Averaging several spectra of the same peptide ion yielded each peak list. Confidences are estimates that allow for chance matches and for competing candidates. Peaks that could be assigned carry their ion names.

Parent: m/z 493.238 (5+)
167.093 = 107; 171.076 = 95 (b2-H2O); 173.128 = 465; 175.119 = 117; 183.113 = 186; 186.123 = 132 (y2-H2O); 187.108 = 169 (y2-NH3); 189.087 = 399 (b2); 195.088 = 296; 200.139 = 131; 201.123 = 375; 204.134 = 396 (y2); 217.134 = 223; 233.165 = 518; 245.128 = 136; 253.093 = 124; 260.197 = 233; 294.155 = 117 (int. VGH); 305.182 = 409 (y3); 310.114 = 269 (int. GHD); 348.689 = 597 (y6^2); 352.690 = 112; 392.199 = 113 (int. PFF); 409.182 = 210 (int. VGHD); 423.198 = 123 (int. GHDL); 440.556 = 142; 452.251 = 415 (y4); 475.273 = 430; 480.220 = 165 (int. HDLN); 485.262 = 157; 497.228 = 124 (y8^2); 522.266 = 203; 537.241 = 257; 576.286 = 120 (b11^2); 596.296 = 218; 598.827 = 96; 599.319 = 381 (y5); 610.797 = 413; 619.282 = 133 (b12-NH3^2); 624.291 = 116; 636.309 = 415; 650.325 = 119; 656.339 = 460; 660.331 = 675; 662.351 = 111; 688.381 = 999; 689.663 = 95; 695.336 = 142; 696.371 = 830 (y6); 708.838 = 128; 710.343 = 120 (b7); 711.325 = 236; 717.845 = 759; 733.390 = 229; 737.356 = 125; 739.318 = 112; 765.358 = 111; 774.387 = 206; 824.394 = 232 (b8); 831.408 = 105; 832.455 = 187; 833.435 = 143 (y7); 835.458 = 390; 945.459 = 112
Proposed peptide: STVGHDLNLDVCSKC[+57.0215]HPFFTGK (99%)
Modifications: carbamidomethylation on C15
Chemical formula: C107H164N30O33S2
Monoisotopic mass: 2461.1519 Da
Explained intensity: 35%
Bond coverage: 11 of 21
From protein: Large ribosomal subunit protein bL31 (rpmE, P0A7M9)
Protein positions: 26-47
Organism: Escherichia coli

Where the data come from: The sample comes from Escherichia coli. Ions fragmented via HCD.